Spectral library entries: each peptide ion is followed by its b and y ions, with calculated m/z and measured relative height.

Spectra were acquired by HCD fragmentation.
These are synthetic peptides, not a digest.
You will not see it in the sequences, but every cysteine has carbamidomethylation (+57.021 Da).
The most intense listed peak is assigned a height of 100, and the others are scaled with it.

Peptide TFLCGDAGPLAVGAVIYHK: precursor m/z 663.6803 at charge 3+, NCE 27
[147.1128, 11] = y(1)
[249.1234, 90] = b(2)
[284.1717, 10] = y(2)
[362.2074, 22] = b(3)
[394.2267, 11] = y(7)^2
[443.7609, 16] = y(8)^2
[447.2350, 12] = y(3)
[479.2794, 6] = y(9)^2
[522.2381, 6] = b(4)
[560.3191, 14] = y(4)
[584.3478, 15] = y(11)^2
[612.8586, 15] = y(12)^2
[648.3771, 13] = y(13)^2
[659.3875, 40] = y(5)
[705.8906, 8] = y(14)^2
[730.4246, 14] = y(6)
[734.4014, 66] = y(15)^2
[787.4461, 86] = y(7)
[814.4167, 100] = y(16)^2
[822.3451, 24] = b(8)
[870.9587, 98] = y(17)^2
[886.5145, 41] = y(8)
[957.5516, 25] = y(9)
[1032.4819, 9] = b(10)
[1070.6357, 5] = y(10)
[1103.5190, 10] = b(11)
[1167.6885, 11] = y(11)
[1224.7100, 9] = y(12)

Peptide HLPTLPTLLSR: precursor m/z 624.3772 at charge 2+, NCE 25
[251.1503, 67] = b(2)
[449.2507, 1] = b(4)
[499.3057, 5] = y(9)^2
[555.8477, 4] = y(10)^2
[562.3348, 2] = b(5)
[686.4196, 4] = y(6)
[799.5036, 1] = y(7)
[900.5513, 1] = y(8)
[997.6041, 100] = y(9)
[1110.6881, 2] = y(10)

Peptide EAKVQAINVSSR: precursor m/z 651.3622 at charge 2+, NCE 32
[175.1190, 7] = y(1)
[201.0870, 2] = b(2)
[262.1510, 3] = y(2)
[329.1819, 12] = b(3)
[349.1830, 6] = y(3)
[428.2504, 26] = b(4)
[448.2514, 5] = y(4)
[551.3224, 25] = y(10)^2
[556.3090, 4] = b(5)
[562.2944, 21] = y(5)
[586.8409, 6] = y(11)^2
[627.3461, 1] = b(6)
[675.3784, 24] = y(6)
[740.4301, 2] = b(7)
[746.4155, 53] = y(7)
[874.4741, 100] = y(8)
[953.5414, 1] = b(9)
[973.5425, 63] = y(9)
[1101.6375, 6] = y(10)

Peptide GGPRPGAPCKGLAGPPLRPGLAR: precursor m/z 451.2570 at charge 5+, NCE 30
[115.0502, 6] = b(2)
[175.1190, 4] = y(1)
[233.1321, 4] = b(5)^2
[297.1613, 9] = b(7)^2
[326.2065, 14] = y(9)^3
[368.2041, 7] = b(4)
[391.7534, 3] = y(7)^2
[440.2798, 100] = y(8)^2
[488.8062, 19] = y(9)^2
[513.3143, 8] = y(5)
[517.3169, 21] = y(10)^2
[518.2613, 5] = b(11)^2
[522.2783, 11] = b(6)
[552.8354, 20] = y(11)^2
[553.9874, 26] = y(16)^3
[574.8033, 4] = b(12)^2
[593.3154, 24] = b(7)
[609.3775, 6] = y(12)^2
[637.8882, 30] = y(13)^2
[701.9357, 8] = y(14)^2
[732.4163, 3] = y(22)^3
[781.9510, 5] = y(15)^2

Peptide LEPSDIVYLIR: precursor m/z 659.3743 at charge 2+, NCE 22
[175.1190, 1] = y(1)
[243.1339, 11] = b(2)
[288.2030, 1] = y(2)
[340.1867, 1] = b(3)
[401.2871, 1] = y(3)
[427.2187, 1] = b(4)
[538.3110, 100] = y(9)^2
[542.2457, 1] = b(5)
[564.3504, 2] = y(4)
[602.8323, 1] = y(10)^2
[655.3297, 1] = b(6)
[663.4188, 2] = y(5)
[754.3981, 1] = b(7)
[776.5029, 1] = y(6)
[891.5298, 1] = y(7)
[917.4615, 1] = b(8)
[978.5618, 1] = y(8)
[1030.5455, 1] = b(9)
[1075.6146, 14] = y(9)
[1143.6296, 1] = b(10)
[1204.6572, 1] = y(10)

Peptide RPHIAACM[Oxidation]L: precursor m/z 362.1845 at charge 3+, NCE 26
[132.1019, 29] = y(1)
[196.1137, 11] = b(3)^2
[252.6557, 18] = b(4)^2
[254.1611, 100] = b(2)
[279.1373, 3] = y(2)
[288.1743, 44] = b(5)^2
[323.6928, 67] = b(6)^2
[391.2201, 74] = b(3)
[403.7081, 84] = b(7)^2
[477.2258, 3] = b(8)^2
[504.3041, 15] = b(4)
[575.3412, 14] = b(5)
[646.3784, 57] = b(6)
[806.4090, 13] = b(7)

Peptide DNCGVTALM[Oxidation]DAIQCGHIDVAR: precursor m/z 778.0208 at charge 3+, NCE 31
[175.1190, 20] = y(1)
[230.0771, 37] = b(2)
[246.1561, 21] = y(2)
[345.2245, 36] = y(3)
[355.7008, 4] = y(6)^2
[390.1078, 23] = b(3)
[447.1293, 35] = b(4)
[460.2514, 40] = y(4)
[464.2269, 4] = y(8)^2
[528.2562, 4] = y(9)^2
[546.1977, 13] = b(5)
[573.3355, 27] = y(5)
[584.7982, 13] = y(10)^2
[620.3168, 21] = y(11)^2
[677.8303, 19] = y(12)^2
[710.3944, 17] = y(6)
[751.3480, 63] = y(13)^2
[767.4158, 33] = y(7)
[807.8900, 45] = y(14)^2
[843.4085, 46] = y(15)^2
[893.9324, 100] = y(16)^2
[927.4465, 58] = y(8)
[943.4666, 13] = y(17)^2
[971.9773, 22] = y(18)^2
[1055.5051, 86] = y(9)
[1168.5891, 40] = y(10)
[1239.6262, 15] = y(11)
[1354.6532, 28] = y(12)

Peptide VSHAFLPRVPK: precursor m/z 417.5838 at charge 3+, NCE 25
[147.1128, 9] = y(1)
[187.1077, 21] = b(2)
[244.1656, 11] = y(2)
[298.6976, 11] = y(5)^2
[324.1666, 17] = b(3)
[328.1818, 1] = b(6)^2
[343.2340, 2] = y(3)
[355.2396, 8] = y(6)^2
[395.2037, 11] = b(4)
[428.7738, 13] = y(7)^2
[454.7587, 25] = b(8)^2
[464.2924, 66] = y(8)^2
[499.3351, 3] = y(4)
[504.2929, 26] = b(9)^2
[532.8218, 100] = y(9)^2
[542.2722, 19] = b(5)
[552.8193, 6] = b(10)^2
[576.3378, 89] = y(10)^2
[596.3879, 65] = y(5)
[655.3562, 5] = b(6)
[709.4719, 13] = y(6)
[856.5403, 23] = y(7)
[908.5101, 2] = b(8)
[927.5775, 19] = y(8)

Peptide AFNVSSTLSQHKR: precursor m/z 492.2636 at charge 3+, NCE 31
[175.1190, 24] = y(1)
[219.1128, 31] = b(2)
[303.2139, 5] = y(2)
[328.1854, 4] = y(5)^2
[333.1557, 18] = b(3)
[384.7274, 6] = y(6)^2
[432.2242, 2] = b(4)
[435.2512, 9] = y(7)^2
[440.2728, 6] = y(3)
[478.7672, 20] = y(8)^2
[522.2833, 100] = y(9)^2
[568.3314, 7] = y(4)
[571.8174, 41] = y(10)^2
[628.8389, 78] = y(11)^2
[655.3634, 29] = y(5)
[702.3731, 8] = y(12)^2
[768.4475, 13] = y(6)
[869.4952, 10] = y(7)
[956.5272, 12] = y(8)
[1043.5592, 33] = y(9)

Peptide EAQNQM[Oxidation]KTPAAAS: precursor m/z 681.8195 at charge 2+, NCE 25
[106.0499, 3] = y(1)
[177.0870, 36] = y(2)
[201.0870, 4] = b(2)
[248.1241, 20] = y(3)
[319.1612, 3] = y(4)
[329.1456, 18] = b(3)
[416.2140, 100] = y(5)
[443.1885, 11] = b(4)
[460.7289, 2] = y(9)^2
[474.2162, 12] = b(8)^2
[517.2617, 14] = y(6)
[517.7504, 6] = y(10)^2
[522.7426, 7] = b(9)^2
[558.2611, 49] = b(10)^2
[571.2471, 18] = b(5)
[581.7797, 23] = y(11)^2
[593.7797, 99] = b(11)^2
[617.2982, 4] = y(12)^2
[629.2982, 61] = b(12)^2
[645.3566, 21] = y(7)
[718.2825, 12] = b(6)
[792.3920, 19] = y(8)
[846.3774, 8] = b(7)
[920.4506, 12] = y(9)
[947.4251, 68] = b(8)
[1034.4935, 27] = y(10)
[1044.4779, 2] = b(9)
[1115.5150, 26] = b(10)
[1186.5521, 16] = b(11)
[1257.5892, 1] = b(12)

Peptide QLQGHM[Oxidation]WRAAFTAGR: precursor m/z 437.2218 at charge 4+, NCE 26
[175.1190, 27] = y(1)
[202.6162, 10] = y(4)^2
[232.1404, 47] = y(2)
[242.1499, 7] = b(2)
[303.1775, 100] = y(3)
[404.2252, 65] = y(4)
[425.2381, 6] = y(8)^2
[440.5524, 18] = y(11)^3
[459.5595, 51] = y(12)^3
[502.2457, 9] = y(13)^3
[518.2778, 49] = y(9)^2
[539.9404, 10] = y(14)^3
[551.2936, 24] = y(5)
[591.7955, 61] = y(10)^2
[660.3250, 9] = y(11)^2
[688.8356, 29] = y(12)^2

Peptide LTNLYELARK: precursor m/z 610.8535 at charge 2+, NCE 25
[147.1128, 8] = y(1)
[215.1390, 30] = b(2)
[303.2139, 9] = y(2)
[329.1819, 52] = b(3)
[374.2510, 14] = y(3)
[390.2242, 2] = y(6)^2
[442.2660, 28] = b(4)
[446.7662, 3] = y(7)^2
[487.3351, 22] = y(4)
[503.7876, 93] = y(8)^2
[537.8007, 9] = b(9)^2
[554.3115, 69] = y(9)^2
[605.3293, 9] = b(5)
[616.3777, 58] = y(5)
[734.3719, 5] = b(6)
[779.4410, 100] = y(6)
[847.4560, 1] = b(7)
[892.5251, 23] = y(7)
[918.4931, 1] = b(8)
[1006.5680, 40] = y(8)
[1074.5942, 6] = b(9)
[1107.6157, 6] = y(9)